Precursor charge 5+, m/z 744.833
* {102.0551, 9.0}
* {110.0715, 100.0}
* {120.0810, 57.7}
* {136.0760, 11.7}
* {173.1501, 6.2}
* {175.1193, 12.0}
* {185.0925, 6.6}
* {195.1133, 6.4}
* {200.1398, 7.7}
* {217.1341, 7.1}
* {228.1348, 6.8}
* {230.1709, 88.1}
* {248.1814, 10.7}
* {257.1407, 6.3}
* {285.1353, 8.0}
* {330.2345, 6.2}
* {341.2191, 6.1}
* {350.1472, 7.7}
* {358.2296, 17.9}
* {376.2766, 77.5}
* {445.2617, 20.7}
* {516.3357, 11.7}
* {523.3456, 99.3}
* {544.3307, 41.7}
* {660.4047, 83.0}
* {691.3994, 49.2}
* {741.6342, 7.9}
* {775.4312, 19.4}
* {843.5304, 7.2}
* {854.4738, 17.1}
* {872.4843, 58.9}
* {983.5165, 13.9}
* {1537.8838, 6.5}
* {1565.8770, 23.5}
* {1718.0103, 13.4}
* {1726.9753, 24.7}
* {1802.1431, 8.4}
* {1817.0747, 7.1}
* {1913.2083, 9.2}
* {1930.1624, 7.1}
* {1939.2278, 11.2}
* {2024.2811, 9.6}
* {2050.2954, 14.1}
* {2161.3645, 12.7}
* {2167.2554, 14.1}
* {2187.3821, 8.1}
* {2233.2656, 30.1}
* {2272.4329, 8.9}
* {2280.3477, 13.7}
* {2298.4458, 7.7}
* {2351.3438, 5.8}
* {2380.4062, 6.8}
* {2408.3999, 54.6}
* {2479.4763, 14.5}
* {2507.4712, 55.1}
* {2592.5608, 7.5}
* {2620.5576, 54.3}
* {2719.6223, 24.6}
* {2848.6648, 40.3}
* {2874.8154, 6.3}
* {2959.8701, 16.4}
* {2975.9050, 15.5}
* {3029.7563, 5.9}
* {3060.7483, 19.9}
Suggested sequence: (+229.16)-QSVFPFESGK(+229.16)PFK(+229.16)IQVLVEPDHFK(+229.16)
Match probability: 99%
Backbone bonds with an ion: 16 of 23 | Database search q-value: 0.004 | Protein match: Galectin-3 (LGALS3, P17931) | Protein positions: 187-210 | Neutral mass: 3719.129 Da | Residues whose order the peaks leave open: P5-K10, P11-K13
Peak labels: 376.2766 [y1+ +K(+229.16)], 523.3456 [y2+ +F], 660.4047 [y3+ +H], 775.4312 [y4+ +D], 872.4843 [y5+ +P], 3029.7563 [y20+], 358.2296 [b1+ +(+229.16)-Q], 445.2617 [b2+ +S], 544.3307 [b3+ +V], 691.3994 [b4+ +F], 1565.8770 [b10+], 2167.2554 [b13+ +PFK(+229.16)], 2280.3477 [b14+ +I], 2408.3999 [b15+ +Q], 2507.4712 [b16+ +V], 2620.5576 [b17+ +L], 2719.6223 [b18+ +V], 2848.6648 [b19+ +E], 3060.7483 [b21+ +PD], 854.4738 [y5-H2O+], 983.5165 [y6-H2O+], 330.2345 [a1+], 516.3357 [a3+], 1537.8838 [a10+], 2380.4062 [a15+], 2479.4763 [a16+], 2592.5608 [a17+], 200.1398 [int(QV-CO)], 228.1348 [int(QV)], 257.1407 [int(HF-CO)], 285.1353 [int(HF)], 341.2191 [int(IQV)], 350.1472 [int(PDH)], 843.5304 [int(PFK(+229.16)IQ)], 102.0551 [immonium E], 110.0715 [immonium H], 120.0810 [immonium F], 230.1709 [cleaved tag]

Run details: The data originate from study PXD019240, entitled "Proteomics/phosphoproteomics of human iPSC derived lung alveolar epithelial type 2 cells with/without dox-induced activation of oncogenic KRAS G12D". The sample was obtained from Homo sapiens. Sample conditions: strain: iPSC line with NKX2-1 GFP and SFTPC tdTomato reporters; material: iPSC-derived alveolar epithelial type 2 cells; genotype: doxycycline-inducible KRAS G12D in AAVS1; extract: whole proteome; tmt mix: doxycycline vs vehicle. Protease: trypsin. Acquisition was done on Q Exactive HF-X. Fragment m/z values are singly charged equivalents where a charge could be assigned, and as recorded otherwise.